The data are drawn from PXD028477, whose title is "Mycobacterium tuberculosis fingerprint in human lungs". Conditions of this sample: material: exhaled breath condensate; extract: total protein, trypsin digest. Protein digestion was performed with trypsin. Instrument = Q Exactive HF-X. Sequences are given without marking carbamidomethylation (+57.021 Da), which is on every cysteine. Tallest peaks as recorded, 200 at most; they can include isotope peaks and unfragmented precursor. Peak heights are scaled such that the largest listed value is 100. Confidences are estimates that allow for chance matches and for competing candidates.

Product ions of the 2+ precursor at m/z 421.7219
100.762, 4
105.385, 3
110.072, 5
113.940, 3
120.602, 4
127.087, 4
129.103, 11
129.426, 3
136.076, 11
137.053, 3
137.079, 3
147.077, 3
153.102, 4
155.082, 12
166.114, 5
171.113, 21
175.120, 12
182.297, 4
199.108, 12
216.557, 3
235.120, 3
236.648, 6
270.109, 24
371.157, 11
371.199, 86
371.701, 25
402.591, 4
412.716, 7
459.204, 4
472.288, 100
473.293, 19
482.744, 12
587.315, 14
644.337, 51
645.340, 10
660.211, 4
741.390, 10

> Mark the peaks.
mz,ion
175.120,y1
472.288,y4
236.648,y4++
587.315,y5
644.337,y6
741.390,y7
371.199,y7++
199.108,b2
371.157,b4
171.113,a2
412.716,precursor-H2O++
127.087,int(PG-CO)
155.082,int(PG)
270.109,int(PGD)
371.701,y7++ M+1
473.293,y4 M+1
645.340,y6 M+1

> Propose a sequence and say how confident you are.
TPGDPVTR (confident)

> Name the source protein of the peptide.
Alpha-1,4-glucan:maltose-1-phosphate maltosyltransferase (glgE, P9WQ17, Mycobacterium tuberculosis), residues 185 to 192.

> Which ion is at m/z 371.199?
That's y7++ at m/z 371.199, in other words the last 7 residues (PGDPVTR), charge 2+.

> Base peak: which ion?
The signal at m/z 472.288 is annotated y4: the last 4 residues (PVTR), charge 1+.

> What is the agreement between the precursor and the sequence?
Using the theoretical m/z of 421.7220, one obtains an error of -0.2 ppm.